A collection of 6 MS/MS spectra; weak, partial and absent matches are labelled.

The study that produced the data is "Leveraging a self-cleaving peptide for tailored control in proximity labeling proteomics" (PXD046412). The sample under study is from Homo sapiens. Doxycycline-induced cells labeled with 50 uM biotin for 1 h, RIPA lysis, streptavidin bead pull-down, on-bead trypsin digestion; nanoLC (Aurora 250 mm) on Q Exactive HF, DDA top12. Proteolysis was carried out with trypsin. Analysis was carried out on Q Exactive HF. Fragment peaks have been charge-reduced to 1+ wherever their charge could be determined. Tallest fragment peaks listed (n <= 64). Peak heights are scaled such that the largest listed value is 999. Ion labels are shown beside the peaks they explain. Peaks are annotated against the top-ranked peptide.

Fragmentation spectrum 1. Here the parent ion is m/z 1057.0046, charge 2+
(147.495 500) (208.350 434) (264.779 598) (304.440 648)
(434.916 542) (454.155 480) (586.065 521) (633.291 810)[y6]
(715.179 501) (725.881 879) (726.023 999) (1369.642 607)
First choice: YRLYLDELEGGGNPGASC[+71.0371]K
Probability: 60%
Other contenders: anything else (40%)
Neutral mass: 2111.995 Da

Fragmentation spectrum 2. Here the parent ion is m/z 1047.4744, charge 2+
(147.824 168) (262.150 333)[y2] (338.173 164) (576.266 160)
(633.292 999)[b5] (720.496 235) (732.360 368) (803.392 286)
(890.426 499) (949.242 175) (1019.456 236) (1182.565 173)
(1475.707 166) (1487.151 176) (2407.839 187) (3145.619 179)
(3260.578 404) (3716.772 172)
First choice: ELNEFKSTEMEVHEESR
Probability: 60%
Other contenders: anything else (40%)
Neutral mass: 2092.934 Da

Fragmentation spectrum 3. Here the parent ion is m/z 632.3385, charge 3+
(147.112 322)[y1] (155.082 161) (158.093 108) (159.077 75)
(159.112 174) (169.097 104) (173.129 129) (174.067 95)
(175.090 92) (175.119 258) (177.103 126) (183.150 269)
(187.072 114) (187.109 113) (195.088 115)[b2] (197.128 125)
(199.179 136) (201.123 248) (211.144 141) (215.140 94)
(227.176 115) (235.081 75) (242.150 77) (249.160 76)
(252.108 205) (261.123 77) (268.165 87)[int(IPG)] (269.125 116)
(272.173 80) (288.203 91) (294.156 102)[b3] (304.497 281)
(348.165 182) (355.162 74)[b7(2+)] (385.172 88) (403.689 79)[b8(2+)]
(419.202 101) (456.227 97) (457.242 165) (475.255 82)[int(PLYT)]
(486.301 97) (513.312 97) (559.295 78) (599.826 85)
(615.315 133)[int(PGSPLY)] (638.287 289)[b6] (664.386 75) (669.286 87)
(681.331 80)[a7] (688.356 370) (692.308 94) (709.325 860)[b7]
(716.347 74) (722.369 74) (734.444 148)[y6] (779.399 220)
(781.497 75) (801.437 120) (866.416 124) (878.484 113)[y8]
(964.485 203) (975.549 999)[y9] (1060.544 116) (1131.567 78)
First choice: GHVTQDAPIPGSPLYTIK selected as M+1
Probability: 85%
Other contenders: anything else (15%)
Formula: C86H136N22O26
Neutral mass: 1893.994 Da (M+1 peak)

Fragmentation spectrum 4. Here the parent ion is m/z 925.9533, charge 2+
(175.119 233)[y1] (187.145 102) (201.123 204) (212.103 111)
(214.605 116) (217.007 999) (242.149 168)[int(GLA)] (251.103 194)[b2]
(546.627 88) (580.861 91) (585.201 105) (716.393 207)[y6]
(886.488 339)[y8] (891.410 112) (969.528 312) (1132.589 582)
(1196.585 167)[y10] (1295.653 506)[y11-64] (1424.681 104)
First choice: YSLQYYM(ox)GLAEELVR
Probability: 90%
Other contenders: none
Formula: C84H127N19O26S
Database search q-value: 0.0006
Neutral mass: 1849.892 Da

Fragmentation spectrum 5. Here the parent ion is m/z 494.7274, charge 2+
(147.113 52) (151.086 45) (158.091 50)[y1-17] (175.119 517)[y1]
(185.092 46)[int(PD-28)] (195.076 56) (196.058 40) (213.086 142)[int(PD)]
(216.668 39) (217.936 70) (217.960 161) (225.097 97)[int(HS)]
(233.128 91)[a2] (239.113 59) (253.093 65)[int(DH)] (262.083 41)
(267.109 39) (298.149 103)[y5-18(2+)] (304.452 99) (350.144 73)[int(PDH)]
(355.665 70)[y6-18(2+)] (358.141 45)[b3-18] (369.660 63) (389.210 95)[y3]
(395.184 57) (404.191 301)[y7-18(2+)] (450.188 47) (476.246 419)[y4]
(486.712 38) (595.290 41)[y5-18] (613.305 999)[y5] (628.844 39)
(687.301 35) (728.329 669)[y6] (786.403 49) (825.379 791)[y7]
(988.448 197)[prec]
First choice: YPDHSVDR
Probability: 99%
Other contenders: none
Formula: C42H61N13O15
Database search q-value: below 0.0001
Neutral mass: 987.440 Da

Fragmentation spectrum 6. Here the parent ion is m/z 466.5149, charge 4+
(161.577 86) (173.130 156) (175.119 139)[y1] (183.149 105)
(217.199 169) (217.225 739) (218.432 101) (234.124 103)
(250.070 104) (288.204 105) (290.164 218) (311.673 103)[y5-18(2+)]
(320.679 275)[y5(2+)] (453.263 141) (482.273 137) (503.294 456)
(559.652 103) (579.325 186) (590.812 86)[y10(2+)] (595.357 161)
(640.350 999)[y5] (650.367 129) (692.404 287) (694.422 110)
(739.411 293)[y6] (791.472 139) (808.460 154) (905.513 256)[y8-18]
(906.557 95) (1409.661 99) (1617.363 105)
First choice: LFVLLPEQSPVSYSKR
Probability: 90%
Other contenders: none
Formula: C87H139N21O24
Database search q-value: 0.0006
Neutral mass: 1862.030 Da